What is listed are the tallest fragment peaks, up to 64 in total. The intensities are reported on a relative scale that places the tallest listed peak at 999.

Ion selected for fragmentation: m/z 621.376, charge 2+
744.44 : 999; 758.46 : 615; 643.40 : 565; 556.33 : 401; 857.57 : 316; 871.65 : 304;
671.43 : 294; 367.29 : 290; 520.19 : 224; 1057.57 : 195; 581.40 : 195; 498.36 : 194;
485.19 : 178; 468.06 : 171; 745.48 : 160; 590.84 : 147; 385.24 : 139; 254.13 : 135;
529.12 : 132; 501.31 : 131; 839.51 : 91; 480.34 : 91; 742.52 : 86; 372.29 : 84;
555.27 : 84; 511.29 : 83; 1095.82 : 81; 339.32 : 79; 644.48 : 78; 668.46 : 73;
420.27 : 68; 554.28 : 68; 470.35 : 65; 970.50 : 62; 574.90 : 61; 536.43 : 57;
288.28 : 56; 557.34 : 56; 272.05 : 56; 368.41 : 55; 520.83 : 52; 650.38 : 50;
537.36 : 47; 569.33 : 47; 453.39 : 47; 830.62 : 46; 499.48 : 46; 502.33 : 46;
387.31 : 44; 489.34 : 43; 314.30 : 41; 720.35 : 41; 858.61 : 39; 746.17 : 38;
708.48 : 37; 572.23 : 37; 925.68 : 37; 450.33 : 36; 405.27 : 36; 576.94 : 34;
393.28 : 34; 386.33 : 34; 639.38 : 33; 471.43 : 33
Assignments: {"b3-18": 254.13, "b3": 272.05, "b4-18": 367.29, "b4-18+i": 368.41, "b4": 385.24, "b4+i": 386.33, "a5": 470.35, "b5-18": 480.34, "b5": 498.36, "b5+i": 499.48, "y6": 556.33, "y6+i": 557.34, "b6-18": 581.40, "y7": 643.40, "y7+i": 644.48, "b7-18": 668.46, "y8": 744.44, "y8+i": 745.48, "y9-18": 839.51, "y9": 857.57, "y9+i": 858.61, "b10": 925.68, "y11": 1057.57}
Hits:
#1 AISLLTSPAAGLK	99%
Modifications: none | Formula: C56H100N14O17 | Calculated monoisotopic mass: 1240.7391 Da | Matched intensity: 53% | Backbone bonds with an ion: 7 of 12 | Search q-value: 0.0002 | Measured neutral mass: 1240.737 Da | Order not shown by the fragments: A1-I2, P8-A10, G11-K13

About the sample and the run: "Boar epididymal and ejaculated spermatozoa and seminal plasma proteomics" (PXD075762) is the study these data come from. Derived from Sus scrofa domesticus. Recorded for this sample: strain: Pietrain; material: ejaculated spermatozoa; health: mature fertile; fraction: gel band 3; extract: SDS extraction, SDS-PAGE in-gel tryptic digest. Proteins were digested with trypsin. The spectra come from LTQ Orbitrap Velos, and fragmentation was by CID. Fragments were measured at unit resolution, so match them within 0.5 m/z.